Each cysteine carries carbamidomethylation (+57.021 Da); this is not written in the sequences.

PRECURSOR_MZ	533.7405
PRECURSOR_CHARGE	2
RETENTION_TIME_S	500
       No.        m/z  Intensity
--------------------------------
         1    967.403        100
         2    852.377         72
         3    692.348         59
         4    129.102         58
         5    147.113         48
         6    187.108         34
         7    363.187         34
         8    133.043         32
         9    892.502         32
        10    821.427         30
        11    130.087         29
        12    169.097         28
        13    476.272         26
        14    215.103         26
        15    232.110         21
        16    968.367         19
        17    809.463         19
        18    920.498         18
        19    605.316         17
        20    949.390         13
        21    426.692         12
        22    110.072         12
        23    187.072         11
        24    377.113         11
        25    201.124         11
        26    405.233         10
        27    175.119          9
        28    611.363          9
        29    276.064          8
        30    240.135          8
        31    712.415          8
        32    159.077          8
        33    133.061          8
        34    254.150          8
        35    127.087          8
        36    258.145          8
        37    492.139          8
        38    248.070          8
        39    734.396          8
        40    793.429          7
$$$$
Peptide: VDCSELSEK
Conf.: secure
PTMs: only the fixed ones | Matched intensity: 69% | Species: Saccharomyces cerevisiae | Order taken from the database: S7-E8
Peaks accounted for:
ion	m/z
y1-H2O	129.10
y1-NH3	130.09
C(cam) immonium	133.04
y1	147.11
a2	187.11
internal LS	201.12
b2	215.10
internal CS	248.07
y2-H2O	258.15
internal DC	276.06
y3	363.19
internal CSE	377.11
y7++	426.69
y4	476.27
internal DCSE	492.14
y5	605.32
y6	692.35
y7	852.38
y8-H2O	949.39
y8	967.40

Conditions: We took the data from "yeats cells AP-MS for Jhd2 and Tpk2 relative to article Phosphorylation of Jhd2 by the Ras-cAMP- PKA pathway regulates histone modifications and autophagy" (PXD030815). Sample organism: Saccharomyces cerevisiae. Yeast grown in YPD to OD600 1.0; bead-beater lysis; anti-FLAG or IgG bead pull-down of tagged bait; on-bead reduction, alkylation, trypsin digestion; C18 desalting; nanoLC (PepMap C18, 70 min gradient) on Q Exactive HF, DDA; Proteome Discoverer search with phosphosites. Peptides were generated by digestion with trypsin. Instrument = Q Exactive HF; fragmentation = HCD.